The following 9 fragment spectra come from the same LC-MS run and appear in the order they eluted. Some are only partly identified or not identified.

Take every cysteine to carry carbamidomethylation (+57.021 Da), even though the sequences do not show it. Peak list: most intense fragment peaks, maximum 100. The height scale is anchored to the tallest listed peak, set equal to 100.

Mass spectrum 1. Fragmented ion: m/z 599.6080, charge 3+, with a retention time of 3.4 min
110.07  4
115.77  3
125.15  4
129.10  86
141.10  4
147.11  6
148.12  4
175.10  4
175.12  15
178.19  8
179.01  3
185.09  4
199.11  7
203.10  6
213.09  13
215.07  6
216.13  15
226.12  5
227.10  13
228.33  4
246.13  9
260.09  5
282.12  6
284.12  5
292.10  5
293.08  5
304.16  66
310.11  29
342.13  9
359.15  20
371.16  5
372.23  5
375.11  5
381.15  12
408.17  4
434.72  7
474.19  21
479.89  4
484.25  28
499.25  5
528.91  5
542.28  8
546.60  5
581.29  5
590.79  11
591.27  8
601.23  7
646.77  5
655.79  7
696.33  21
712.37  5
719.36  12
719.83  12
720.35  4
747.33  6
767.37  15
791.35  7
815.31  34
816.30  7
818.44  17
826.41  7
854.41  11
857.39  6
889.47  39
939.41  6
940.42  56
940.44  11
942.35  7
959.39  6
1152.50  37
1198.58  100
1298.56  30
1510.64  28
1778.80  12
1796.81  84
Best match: not identified

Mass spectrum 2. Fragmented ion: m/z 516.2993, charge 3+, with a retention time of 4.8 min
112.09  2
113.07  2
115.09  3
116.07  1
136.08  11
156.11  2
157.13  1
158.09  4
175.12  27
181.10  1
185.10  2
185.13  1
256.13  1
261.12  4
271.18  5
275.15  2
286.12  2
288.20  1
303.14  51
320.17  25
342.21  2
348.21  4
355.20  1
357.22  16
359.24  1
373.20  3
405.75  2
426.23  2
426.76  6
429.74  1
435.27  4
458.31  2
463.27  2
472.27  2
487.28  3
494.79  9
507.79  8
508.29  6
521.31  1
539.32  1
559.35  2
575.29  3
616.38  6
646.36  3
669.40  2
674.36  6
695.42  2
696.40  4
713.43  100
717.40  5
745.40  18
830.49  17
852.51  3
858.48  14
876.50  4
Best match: no reliable match

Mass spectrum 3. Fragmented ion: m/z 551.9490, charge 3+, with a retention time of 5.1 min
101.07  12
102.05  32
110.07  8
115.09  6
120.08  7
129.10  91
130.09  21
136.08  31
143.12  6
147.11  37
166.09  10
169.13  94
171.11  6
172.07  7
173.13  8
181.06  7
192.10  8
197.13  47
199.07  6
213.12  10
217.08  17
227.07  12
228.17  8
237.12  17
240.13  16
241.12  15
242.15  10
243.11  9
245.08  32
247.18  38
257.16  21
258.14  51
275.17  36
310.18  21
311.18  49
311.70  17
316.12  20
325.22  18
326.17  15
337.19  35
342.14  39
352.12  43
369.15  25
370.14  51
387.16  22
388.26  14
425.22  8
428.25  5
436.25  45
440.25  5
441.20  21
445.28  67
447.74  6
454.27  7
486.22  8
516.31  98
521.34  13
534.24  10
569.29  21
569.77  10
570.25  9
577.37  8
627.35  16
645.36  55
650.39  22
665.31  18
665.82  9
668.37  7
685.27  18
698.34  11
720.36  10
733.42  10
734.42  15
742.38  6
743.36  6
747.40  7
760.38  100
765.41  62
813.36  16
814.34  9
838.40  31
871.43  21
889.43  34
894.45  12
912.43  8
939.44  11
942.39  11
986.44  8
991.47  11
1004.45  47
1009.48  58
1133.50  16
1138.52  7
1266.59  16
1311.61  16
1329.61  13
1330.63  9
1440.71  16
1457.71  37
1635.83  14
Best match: none found

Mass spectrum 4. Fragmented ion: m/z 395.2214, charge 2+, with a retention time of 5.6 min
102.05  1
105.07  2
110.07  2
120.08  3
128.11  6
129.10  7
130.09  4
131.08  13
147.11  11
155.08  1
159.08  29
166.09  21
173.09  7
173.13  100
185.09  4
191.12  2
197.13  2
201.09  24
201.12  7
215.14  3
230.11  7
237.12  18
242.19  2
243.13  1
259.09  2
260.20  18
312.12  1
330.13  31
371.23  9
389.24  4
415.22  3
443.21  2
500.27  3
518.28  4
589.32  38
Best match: SIAEEIK (85%)
Peak labels: Imm-E at 102.05, y1-H2O at 129.10, y1-NH3 at 130.09, y1 at 147.11, internal-AE-CO at 173.09, a2 at 173.13, internal-AE at 201.09, b2 at 201.12, internal-EI-CO at 215.14, y2-H2O at 242.19, internal-EI at 243.13, internal-EE at 259.09, y2 at 260.20, internal-AEE-H2O at 312.12, internal-AEE at 330.13, y3-H2O at 371.23, y3 at 389.24, internal-IAEE at 443.21, y4-H2O at 500.27, y4 at 518.28, y5 at 589.32

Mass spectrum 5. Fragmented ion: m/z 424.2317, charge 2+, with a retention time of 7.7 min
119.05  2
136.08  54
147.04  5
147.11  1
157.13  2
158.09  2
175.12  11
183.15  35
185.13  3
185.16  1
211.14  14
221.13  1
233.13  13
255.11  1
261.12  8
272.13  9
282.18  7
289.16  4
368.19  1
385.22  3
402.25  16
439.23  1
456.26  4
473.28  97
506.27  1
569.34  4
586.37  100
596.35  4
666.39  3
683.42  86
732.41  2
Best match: unassigned

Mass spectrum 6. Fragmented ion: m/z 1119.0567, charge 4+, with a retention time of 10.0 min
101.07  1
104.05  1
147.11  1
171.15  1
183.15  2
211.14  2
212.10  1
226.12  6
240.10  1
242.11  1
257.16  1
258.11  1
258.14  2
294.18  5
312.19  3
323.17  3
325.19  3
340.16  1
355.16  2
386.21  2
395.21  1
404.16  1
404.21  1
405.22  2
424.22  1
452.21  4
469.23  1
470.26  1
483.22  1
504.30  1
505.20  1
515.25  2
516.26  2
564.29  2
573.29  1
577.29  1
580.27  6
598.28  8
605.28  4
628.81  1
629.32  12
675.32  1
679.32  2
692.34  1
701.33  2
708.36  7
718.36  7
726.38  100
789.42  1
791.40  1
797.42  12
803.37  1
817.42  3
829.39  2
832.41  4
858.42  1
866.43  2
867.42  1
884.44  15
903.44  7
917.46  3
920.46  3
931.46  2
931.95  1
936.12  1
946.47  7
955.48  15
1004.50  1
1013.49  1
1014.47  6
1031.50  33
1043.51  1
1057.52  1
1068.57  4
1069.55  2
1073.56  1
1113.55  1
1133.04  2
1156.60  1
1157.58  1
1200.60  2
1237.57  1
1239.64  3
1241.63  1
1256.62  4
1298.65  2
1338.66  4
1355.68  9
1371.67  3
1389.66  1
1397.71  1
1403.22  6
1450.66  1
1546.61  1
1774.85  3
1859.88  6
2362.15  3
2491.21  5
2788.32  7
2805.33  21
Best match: none found

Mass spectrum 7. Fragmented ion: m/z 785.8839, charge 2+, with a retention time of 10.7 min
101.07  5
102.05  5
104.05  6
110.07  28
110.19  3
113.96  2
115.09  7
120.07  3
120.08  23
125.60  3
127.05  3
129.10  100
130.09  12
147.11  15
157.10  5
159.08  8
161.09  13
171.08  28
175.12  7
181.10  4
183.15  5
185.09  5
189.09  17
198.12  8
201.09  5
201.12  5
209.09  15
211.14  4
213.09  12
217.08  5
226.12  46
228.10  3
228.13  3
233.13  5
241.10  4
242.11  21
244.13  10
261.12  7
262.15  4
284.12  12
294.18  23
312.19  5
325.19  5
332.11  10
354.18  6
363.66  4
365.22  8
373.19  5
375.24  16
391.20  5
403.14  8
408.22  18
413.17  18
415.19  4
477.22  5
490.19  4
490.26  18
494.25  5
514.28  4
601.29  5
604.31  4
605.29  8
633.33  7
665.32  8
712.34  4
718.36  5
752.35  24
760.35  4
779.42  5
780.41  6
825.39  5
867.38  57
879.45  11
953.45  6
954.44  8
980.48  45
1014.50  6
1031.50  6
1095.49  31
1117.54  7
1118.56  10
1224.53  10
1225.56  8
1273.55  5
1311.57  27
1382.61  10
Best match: no reliable match

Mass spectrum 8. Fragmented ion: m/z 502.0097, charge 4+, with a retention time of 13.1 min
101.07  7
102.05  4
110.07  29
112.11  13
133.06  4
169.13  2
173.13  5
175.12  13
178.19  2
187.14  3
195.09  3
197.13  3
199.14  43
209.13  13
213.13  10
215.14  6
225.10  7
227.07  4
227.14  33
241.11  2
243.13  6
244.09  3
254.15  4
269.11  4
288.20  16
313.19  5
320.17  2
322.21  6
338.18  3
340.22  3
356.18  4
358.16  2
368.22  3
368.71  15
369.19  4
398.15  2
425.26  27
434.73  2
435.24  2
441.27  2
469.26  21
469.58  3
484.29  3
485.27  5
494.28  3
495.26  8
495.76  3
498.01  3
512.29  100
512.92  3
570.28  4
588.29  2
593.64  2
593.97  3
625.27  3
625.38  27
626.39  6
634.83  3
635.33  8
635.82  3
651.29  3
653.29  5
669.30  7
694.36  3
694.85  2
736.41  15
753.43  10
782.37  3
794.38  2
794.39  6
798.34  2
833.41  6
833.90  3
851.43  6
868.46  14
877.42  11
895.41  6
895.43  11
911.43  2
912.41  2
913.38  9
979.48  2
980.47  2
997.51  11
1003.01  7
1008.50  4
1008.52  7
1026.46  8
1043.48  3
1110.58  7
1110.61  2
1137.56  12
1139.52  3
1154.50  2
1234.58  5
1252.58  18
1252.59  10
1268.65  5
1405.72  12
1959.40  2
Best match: not identified

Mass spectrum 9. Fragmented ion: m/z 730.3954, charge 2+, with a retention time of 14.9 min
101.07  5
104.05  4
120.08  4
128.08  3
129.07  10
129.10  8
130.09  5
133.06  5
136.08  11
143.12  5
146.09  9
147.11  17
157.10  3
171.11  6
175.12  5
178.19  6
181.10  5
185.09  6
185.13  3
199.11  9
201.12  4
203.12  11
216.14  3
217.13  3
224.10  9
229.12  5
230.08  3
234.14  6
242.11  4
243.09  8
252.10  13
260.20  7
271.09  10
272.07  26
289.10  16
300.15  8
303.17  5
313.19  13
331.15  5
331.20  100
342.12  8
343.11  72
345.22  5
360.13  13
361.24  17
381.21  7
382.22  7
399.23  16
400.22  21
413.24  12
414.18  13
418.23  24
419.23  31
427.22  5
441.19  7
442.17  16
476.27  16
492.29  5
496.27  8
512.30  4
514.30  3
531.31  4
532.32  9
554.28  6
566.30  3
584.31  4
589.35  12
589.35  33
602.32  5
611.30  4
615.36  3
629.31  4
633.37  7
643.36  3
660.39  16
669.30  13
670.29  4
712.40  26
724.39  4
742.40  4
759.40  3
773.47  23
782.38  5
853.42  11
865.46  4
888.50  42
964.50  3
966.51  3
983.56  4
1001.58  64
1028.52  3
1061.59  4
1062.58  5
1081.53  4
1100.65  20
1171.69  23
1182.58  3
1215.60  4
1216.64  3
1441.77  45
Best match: QCAVLDLALDTIK (99%)
Peak labels: a1 at 101.07, y1-H2O at 129.10, y1-NH3 at 130.09, internal-AV-CO at 143.12, y1 at 147.11, internal-AV at 171.11, internal-LA at 185.13, internal-LD-CO at 201.12, internal-LD at 229.12, y2 at 260.20, b2-H2O at 271.09, b2-NH3 at 272.07, b2 at 289.10, internal-DLA at 300.15, b3-H2O at 342.12, b3-NH3 at 343.11, b3 at 360.13, y3 at 361.24, internal-AVLD at 399.23, internal-LDLA at 413.24, b4-H2O at 441.19, b4-NH3 at 442.17, y4 at 476.27, y9-H2O^2 at 492.29, b5-H2O at 554.28, y5 at 589.35, y6 at 660.39, b6-H2O at 669.30, b6-NH3 at 670.29, y7 at 773.47, b7-H2O at 782.38, b8-H2O at 853.42, y8 at 888.50, b9-H2O at 966.51, y9 at 1001.58, b10-H2O at 1081.53, y10 at 1100.65, y11 at 1171.69, b11-H2O at 1182.58

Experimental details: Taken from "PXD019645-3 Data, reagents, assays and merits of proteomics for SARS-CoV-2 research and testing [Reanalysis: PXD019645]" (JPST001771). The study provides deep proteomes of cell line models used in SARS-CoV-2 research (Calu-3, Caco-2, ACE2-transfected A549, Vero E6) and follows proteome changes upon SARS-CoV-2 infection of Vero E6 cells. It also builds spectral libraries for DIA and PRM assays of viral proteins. Sample conditions: material: cells. The digestion used trypsin. Run on Orbitrap Fusion Lumos.